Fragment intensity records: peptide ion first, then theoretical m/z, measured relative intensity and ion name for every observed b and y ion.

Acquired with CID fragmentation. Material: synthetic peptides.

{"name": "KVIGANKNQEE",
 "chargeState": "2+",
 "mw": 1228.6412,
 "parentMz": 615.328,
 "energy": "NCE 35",
 "mz_values": [228.171, 277.103, 324.153, 341.255, 356.229, 398.276, 405.162, 413.251, 416.693, 445.204, 469.313, 477.280, 501.746, 519.205, 541.801, 551.280, 583.356, 647.299, 711.451, 761.342, 825.494, 832.380, 889.401, 953.553, 1002.485, 1101.553],
 "intensity_values": [10, 4, 12, 28, 3, 9, 4, 2, 2, 2, 28, 12, 15, 22, 90, 41, 44, 9, 21, 27, 10, 8, 68, 28, 100, 46],
 "annotation": ["b2", "y2", "y5^2", "b3", "b7^2", "b4", "y3", "b8^2", "y7^2", "y8^2", "b5", "b9^2", "y9^2", "y4", "b10^2", "y10^2", "b6", "y5", "b7", "y6", "b8", "y7", "y8", "b9", "y9", "y10"]}

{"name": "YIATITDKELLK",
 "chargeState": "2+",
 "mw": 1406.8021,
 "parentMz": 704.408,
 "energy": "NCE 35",
 "mz_values": [260.197, 277.155, 348.192, 373.281, 423.750, 449.239, 480.292, 502.324, 518.271, 530.816, 562.324, 566.335, 622.877, 630.419, 631.356, 663.371, 745.445, 778.398, 846.493, 906.493, 959.577, 1035.536, 1060.625, 1131.662, 1148.620, 1261.704],
 "intensity_values": [5, 17, 7, 8, 1, 9, 6, 11, 2, 14, 4, 100, 12, 30, 5, 4, 17, 10, 74, 2, 33, 14, 35, 63, 15, 19],
 "annotation": ["y2", "b2", "b3", "y3", "y7^2", "b4", "y8^2", "y4", "b9^2", "y9^2", "b5", "y10^2", "y11^2", "y5", "b11^2", "b6", "y6", "b7", "y7", "b8", "y8", "b9", "y9", "y10", "b10", "b11"]}

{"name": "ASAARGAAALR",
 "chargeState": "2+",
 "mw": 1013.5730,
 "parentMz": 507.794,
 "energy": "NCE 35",
 "mz_values": [159.076, 175.119, 229.130, 230.114, 288.203, 301.151, 328.677, 357.722, 359.240, 364.196, 393.241, 420.738, 428.759, 430.277, 457.252, 472.275, 501.314, 514.273, 558.336, 585.310, 656.347, 727.385, 840.469],
 "intensity_values": [3, 43, 2, 5, 6, 5, 3, 4, 9, 2, 6, 10, 17, 17, 19, 6, 12, 2, 100, 7, 20, 54, 71],
 "annotation": ["b2", "y1", "b5^2", "b3", "y2", "b4", "b8^2", "y7^2", "y3", "b9^2", "y8^2", "b10^2", "y9^2", "y4", "b5", "y10^2", "y5", "b6", "y6", "b7", "b8", "b9", "b10"]}

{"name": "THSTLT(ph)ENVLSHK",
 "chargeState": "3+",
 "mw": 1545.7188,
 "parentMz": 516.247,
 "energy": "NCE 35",
 "mz_values": [147.113, 186.106, 214.100, 239.114, 242.648, 270.642, 284.172, 292.182, 326.146, 349.203, 361.149, 371.204, 413.725, 425.671, 427.194, 482.692, 484.288, 504.232, 532.226, 540.278, 560.774, 583.356, 588.768, 611.297, 632.284, 654.813, 697.399, 700.814, 721.292, 723.343, 826.442, 850.334, 964.377, 1063.446],
 "intensity_values": [1, 5, 2, 21, 6, 4, 7, 4, 7, 19, 6, 21, 13, 8, 11, 36, 100, 59, 15, 4, 5, 27, 12, 4, 6, 25, 31, 8, 8, 4, 8, 7, 11, 3],
 "annotation": ["y1", "y3^2", "b4^2", "b2", "y4^2", "b5^2", "y2", "y5^2", "b3", "y6^2", "b6^2", "y3", "y7^2", "b7^2", "b4", "b8^2", "y4", "y8^2", "b9^2", "b5", "y9^2", "y5", "b10^2", "y10^2", "b11^2", "y11^2", "y6", "b12^2", "b6", "y12^2", "y7", "b7", "b8", "b9"]}

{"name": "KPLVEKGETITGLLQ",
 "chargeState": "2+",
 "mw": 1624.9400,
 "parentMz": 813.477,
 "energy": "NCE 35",
 "mz_values": [260.160, 430.266, 438.307, 530.306, 531.314, 548.324, 567.350, 627.359, 644.398, 683.901, 695.445, 700.903, 740.443, 745.445, 749.430, 752.466, 881.509, 931.509, 982.557, 1059.604, 1095.641, 1188.647, 1196.688, 1253.710, 1366.794, 1400.800, 1479.878],
 "intensity_values": [5, 3, 1, 1, 8, 1, 5, 8, 3, 28, 7, 1, 100, 4, 5, 2, 7, 3, 4, 5, 22, 4, 8, 11, 16, 2, 7],
 "annotation": ["y2", "y4", "b4", "y10^2", "y5", "b10^2", "b5", "b12^2", "y6", "b13^2", "b6", "y13^2", "b14^2", "y7", "y14^2", "b7", "b8", "y9", "b9", "y10", "b10", "y11", "b11", "b12", "b13", "y13", "b14"]}

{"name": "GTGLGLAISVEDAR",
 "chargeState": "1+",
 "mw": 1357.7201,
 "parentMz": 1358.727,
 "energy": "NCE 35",
 "mz_values": [490.226, 570.325, 589.294, 676.326, 683.409, 770.441, 789.410, 860.447, 869.509, 973.531, 998.552, 1030.553, 1113.579, 1143.637, 1184.616, 1200.658, 1301.706],
 "intensity_values": [10, 7, 11, 44, 20, 5, 15, 26, 9, 26, 4, 54, 41, 41, 15, 100, 24],
 "annotation": ["y4", "b7", "y5", "y6", "b8", "b9", "y7", "y8", "b10", "y9", "b11", "y10", "b12", "y11", "b13", "y12", "y13"]}

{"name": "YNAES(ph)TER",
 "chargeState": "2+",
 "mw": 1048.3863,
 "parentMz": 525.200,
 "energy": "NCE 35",
 "mz_values": [175.119, 278.114, 304.162, 349.151, 386.647, 405.209, 443.669, 478.193, 572.208, 701.250, 772.287, 875.282, 886.330],
 "intensity_values": [4, 65, 6, 22, 5, 8, 17, 13, 30, 21, 100, 2, 10],
 "annotation": ["y1", "b2", "y2", "b3", "y6^2", "y3", "y7^2", "b4", "y4", "y5", "y6", "b7", "y7"]}

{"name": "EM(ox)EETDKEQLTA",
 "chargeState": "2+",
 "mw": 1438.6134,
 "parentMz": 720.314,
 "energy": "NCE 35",
 "mz_values": [277.085, 304.187, 345.195, 406.128, 432.245, 440.174, 517.754, 535.170, 561.288, 568.724, 582.275, 625.266, 636.218, 655.793, 675.790, 689.383, 751.245, 804.410, 879.340, 905.457, 1008.383, 1034.500, 1136.441, 1163.543, 1249.525],
 "intensity_values": [10, 10, 7, 14, 3, 7, 3, 7, 17, 14, 10, 79, 10, 55, 100, 66, 17, 10, 17, 17, 21, 17, 17, 24, 28],
 "annotation": ["b2", "y3", "y6^2", "b3", "y4", "b7^2", "y9^2", "b4", "y5", "b9^2", "y10^2", "b10^2", "b5", "y11^2", "b11^2", "y6", "b6", "y7", "b7", "y8", "b8", "y9", "b9", "y10", "b10"]}